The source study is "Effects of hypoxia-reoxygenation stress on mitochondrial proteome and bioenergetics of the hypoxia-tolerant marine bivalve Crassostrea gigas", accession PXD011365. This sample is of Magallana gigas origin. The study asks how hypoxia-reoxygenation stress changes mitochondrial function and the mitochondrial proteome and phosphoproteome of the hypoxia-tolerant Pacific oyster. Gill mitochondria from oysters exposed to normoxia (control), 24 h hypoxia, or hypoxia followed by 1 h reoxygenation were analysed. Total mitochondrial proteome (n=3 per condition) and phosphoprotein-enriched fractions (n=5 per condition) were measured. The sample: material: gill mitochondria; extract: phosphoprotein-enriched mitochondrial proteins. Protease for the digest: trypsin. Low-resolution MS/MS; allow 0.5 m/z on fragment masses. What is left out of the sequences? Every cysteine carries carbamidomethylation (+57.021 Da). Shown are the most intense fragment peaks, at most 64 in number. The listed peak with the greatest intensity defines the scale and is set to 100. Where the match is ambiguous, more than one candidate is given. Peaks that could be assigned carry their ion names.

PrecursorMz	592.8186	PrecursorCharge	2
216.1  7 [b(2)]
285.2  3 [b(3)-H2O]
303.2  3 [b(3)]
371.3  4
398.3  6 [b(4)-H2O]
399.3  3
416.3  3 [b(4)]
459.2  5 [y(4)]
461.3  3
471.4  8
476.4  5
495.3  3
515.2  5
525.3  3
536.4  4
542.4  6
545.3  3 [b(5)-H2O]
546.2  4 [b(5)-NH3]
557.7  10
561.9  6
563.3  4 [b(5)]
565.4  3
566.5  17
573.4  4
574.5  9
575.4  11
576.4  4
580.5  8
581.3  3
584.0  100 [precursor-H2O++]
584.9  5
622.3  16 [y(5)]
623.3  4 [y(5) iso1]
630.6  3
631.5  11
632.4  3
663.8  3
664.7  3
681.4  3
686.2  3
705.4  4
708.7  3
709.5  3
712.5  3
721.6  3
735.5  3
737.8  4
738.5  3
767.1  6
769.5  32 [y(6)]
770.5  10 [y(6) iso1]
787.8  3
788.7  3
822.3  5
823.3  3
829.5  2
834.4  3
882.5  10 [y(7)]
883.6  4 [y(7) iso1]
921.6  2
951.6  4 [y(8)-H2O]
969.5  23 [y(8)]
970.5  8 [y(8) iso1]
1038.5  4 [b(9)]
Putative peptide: TNSLFYQLAK (0.99)
PTMs: none
Formula: C55H85N13O16
Calculated mass: 1183.6237 Da
Intensity explained: 55%
Backbone bonds with an ion: 6 of 9
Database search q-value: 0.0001
Measured neutral mass: 1183.623 Da
Stretches of unproven order: T1-N2, Q7-A9